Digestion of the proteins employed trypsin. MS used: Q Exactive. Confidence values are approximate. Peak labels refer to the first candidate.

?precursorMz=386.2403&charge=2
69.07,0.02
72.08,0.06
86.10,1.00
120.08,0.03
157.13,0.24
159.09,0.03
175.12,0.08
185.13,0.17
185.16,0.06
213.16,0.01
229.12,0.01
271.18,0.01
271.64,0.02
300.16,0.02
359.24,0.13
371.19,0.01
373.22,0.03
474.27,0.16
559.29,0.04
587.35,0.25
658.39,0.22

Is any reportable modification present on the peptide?
None to report.

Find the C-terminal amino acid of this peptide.
R (arginine).

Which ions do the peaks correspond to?
175.12 → y1
359.24 → y3
474.27 → y4
587.35 → y5
658.39 → y6
185.13 → b2
271.18 → y2-NH3
157.13 → a2
229.12 → int(ID)
300.16 → int(AID)
371.19 → int(AIDA)
86.10 → L/I immonium

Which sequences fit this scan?
IAIDAIR [99%]